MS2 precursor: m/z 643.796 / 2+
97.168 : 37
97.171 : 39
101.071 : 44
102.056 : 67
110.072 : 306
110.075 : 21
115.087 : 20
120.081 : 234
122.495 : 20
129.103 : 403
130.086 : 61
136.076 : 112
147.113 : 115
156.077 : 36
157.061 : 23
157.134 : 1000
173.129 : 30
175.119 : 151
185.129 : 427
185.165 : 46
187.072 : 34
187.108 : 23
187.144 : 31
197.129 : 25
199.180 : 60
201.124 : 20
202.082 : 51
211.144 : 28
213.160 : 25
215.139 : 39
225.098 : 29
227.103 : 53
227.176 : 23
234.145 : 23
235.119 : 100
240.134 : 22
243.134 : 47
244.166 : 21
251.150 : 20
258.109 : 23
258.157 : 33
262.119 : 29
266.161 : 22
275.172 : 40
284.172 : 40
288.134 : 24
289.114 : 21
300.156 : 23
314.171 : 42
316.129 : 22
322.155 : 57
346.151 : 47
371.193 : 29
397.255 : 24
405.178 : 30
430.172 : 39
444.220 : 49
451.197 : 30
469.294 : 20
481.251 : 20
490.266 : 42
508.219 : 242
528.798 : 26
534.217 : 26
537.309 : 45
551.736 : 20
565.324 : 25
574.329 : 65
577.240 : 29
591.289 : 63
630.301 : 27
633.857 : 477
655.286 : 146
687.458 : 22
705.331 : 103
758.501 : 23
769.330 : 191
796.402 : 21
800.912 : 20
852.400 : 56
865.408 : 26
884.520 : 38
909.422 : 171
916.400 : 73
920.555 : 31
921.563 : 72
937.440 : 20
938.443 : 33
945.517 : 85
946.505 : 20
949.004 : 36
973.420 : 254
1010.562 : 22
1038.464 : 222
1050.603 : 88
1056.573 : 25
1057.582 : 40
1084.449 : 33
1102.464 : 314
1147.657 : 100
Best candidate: AIEGFNFGEM[Oxidation]R
Reliability: 0.99
Modifications: oxidation on M10
Elemental formula: C56H83N15O18S
Theoretical neutral mass: 1285.5761 Da
Intensity explained: 53%
Backbone bonds with an ion: 9 of 10
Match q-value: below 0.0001
Neutral mass: 1285.577 Da
Order not fixed by the main ion series: A1-I2
Fragment assignments: {"a2+": 157.13, "b2+": 185.13, "y9+": 1102.46, "y8+": 973.42, "y4+": 508.22, "imm. F": 120.08, "y9-CH4SO+": 1038.46, "y6+": 769.33, "y8-CH4SO+": 909.42, "y1+": 175.12, "y5+": 655.29, "y6-CH4SO+": 705.33, "y7+": 916.40, "imm. E": 102.06, "y5-CH4SO+": 591.29, "y2+": 322.16, "y7-CH4SO+": 852.40, "y4-CH4SO+": 444.22, "IE internal": 243.13, "b3+": 314.17, "IE-CO internal": 215.14, "EG internal": 187.07, "y9-H2O+": 1084.45, "y2-CH4SO+": 258.16, "y3+": 451.20, "b4+": 371.19, "FN internal": 262.12, "IEG internal": 300.16, "y9++": 551.74}

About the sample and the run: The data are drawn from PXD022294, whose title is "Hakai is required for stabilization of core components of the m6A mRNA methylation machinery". The sample was sourced from Drosophila melanogaster. The protein sample was treated with trypsin for digestion. Fragmentation was carried out by HCD, with Q Exactive Plus as the instrument.